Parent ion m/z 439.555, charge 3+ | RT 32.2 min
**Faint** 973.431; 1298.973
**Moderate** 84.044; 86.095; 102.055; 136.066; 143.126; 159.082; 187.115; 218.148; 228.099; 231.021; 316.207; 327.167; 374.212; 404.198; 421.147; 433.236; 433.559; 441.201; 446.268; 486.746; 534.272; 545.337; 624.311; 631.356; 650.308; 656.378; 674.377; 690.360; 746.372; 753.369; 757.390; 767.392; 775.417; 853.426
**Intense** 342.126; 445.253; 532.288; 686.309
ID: TGSVPEDVSAQAR (secure)
Mods: none | Elemental formula: C53H89N17O22 | Bonds covered: 7 of 12
Assigned peaks: y5 532.288; y4 445.253; internal-PED 342.126; b7 686.309; b3-18 228.099; prec-18^3+ 433.559; internal-VPED 441.201; y7 746.372; b4-18 327.167; y3 374.212; y9^2+ 486.746; y6 631.356; imm(E-18) 84.044; imm(E) 102.055; b2 159.082

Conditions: The proteins had been digested by trypsin.